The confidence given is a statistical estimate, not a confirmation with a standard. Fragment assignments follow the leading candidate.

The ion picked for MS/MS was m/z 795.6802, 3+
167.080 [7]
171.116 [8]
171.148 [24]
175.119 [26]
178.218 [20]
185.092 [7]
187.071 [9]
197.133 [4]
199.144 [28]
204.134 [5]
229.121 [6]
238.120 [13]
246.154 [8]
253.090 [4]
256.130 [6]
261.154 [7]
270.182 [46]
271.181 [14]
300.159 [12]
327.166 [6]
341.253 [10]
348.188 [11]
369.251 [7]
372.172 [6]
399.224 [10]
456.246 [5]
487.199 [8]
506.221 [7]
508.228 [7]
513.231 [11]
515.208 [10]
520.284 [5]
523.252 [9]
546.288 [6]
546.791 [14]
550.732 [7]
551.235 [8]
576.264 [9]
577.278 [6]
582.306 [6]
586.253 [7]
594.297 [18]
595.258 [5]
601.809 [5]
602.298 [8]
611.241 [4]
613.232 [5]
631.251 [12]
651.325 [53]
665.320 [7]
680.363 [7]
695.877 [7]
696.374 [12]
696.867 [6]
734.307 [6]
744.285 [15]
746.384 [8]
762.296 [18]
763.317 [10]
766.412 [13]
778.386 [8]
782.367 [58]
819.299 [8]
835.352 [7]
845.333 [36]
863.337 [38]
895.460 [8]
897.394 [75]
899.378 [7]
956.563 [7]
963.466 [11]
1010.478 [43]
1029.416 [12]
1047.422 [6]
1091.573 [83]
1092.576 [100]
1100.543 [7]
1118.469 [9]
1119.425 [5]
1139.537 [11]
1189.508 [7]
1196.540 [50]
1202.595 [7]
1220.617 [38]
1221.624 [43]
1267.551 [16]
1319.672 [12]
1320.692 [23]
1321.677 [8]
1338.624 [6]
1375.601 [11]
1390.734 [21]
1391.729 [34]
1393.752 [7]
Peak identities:
* 175.119 = y1 +R
* 246.154 = y2 +A
* 523.252 = y4 +NY
* 594.297 = y5 +A
* 651.325 = y6 +G
* 782.367 = y7 +M
* 897.394 = y8 +D
* 1010.478 = y9 +L
* 1139.537 = y10 +E
* 1196.540 = y11 +G
* 1267.551 = y12 +A
* 1338.624 = y13 +A
* 372.172 = b3 +SFH
* 487.199 = b4 +D
* 631.251 = b6 +GS
* 762.296 = b7 +M
* 863.337 = b8 +T
* 1047.422 = b10 +PS
* 1118.469 = b11 +A
* 1189.508 = b12 +A
* 595.258 = b12++
* 577.278 = y5-NH3
* 613.232 = b6-H2O
* 744.285 = b7-H2O
* 845.333 = b8-H2O
* 1029.416 = b10-H2O
* 515.208 = b10-H2O++
* 550.732 = b11-H2O++
* 586.253 = b12-H2O++
* 238.120 = internal PSA-H2O
* 256.130 = internal PSA
* 300.159 = internal GEL
* 327.166 = internal PSAA
* 513.231 = internal PSAAGE
* 551.235 = b11-H2O++ 13C
Peptide: SFHDGSMTPSAAGELDMGANYAR
Conf.: 99%
PTMs: none
Calculated mass: 2384.0161 Da
Share of listed intensity explained: 43%
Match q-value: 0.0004
Neutral mass: 2384.019 Da

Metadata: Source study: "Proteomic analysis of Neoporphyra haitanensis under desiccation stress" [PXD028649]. The sample analysed here came from Pyropia haitanensis. The sample: material: thalli; treatment: desiccation to 5% relative water content. Peptides were generated by digestion with trypsin. The spectra come from Orbitrap Fusion Lumos, and fragmentation was by HCD.